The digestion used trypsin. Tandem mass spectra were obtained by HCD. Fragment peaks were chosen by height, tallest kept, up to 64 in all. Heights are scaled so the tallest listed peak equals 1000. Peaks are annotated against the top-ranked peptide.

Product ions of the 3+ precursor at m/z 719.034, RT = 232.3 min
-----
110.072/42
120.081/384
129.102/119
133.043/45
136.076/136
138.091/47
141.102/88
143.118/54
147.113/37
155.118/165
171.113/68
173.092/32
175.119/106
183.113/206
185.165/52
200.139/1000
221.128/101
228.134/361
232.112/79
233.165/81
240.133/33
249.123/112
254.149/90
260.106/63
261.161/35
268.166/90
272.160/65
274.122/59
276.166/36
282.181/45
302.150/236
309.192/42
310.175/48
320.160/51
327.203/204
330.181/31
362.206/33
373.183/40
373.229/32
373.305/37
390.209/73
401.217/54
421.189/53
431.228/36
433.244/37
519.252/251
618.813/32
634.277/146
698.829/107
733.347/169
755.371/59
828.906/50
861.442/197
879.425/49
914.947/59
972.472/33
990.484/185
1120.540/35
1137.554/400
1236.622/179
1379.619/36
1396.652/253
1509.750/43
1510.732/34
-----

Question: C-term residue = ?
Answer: R, arginine.

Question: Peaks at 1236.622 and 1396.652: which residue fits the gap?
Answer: Taking the difference yields 160.030, in agreement with cysteine (C) with carbamidomethylation, residue mass 160.031.

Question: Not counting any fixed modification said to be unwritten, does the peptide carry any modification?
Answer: Yes, specifically carbamidomethylation on C8.

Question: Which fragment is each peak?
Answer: 200.139 [a2], 1137.554 [y9], 120.081 [immonium F], 228.134 [b2], 1396.652 [y11], 519.252 [y4], 302.150 [int. ATF-H2O], 327.203 [b3], 861.442 [y7], 990.484 [y8], 1236.622 [y10], 733.347 [y6], 634.277 [y5], 249.123 [int. TF], 698.829 [y11^2], 175.119 [y1], 221.128 [int. TF-CO], 254.149 [int. VAT-H2O], 233.165 [int. FI-CO], 232.112 [int. C(cam)V-CO], 390.209 [y3], 171.113 [int. VA], 272.160 [int. VAT], 260.106 [int. C(cam)V], 755.371 [y12^2], 914.947 [y15^2], 274.122 [int. IC(cam)], 143.118 [int. VA-CO], 421.189 [int. FIC(cam)], 320.160 [int. ATF], 828.906 [y13^2], 879.425 [y14^2], 310.175 [b3-NH3], 133.043 [immonium C(cam)], 309.192 [b3-H2O], 373.183 [y3-NH3], 433.244 [int. ATFI], 1379.619 [y11-NH3], 276.166 [y2], 431.228 [y7^2], 261.161 [int. FI], 362.206 [int. TFI], 972.472 [y8-H2O], 173.092 [int. AT], 618.813 [y10^2]

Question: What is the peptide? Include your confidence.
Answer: {"NLVATFIC(cam)VFEKVDENTR": "99%"}

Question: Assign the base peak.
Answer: For m/z 200.139, the assignment is a2: the first 2 residues (NL), charge 1+, minus CO.

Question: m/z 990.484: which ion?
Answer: m/z: 990.484 | Ion: y8 | Description: the last 8 residues (EKVDENTR), charge 1+

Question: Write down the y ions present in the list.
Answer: y1, y2, y3, y4, y5, y6, y7, y8, y9, y10, y11, y12, y13, y14 and y15.

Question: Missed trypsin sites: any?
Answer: 1, located after K12.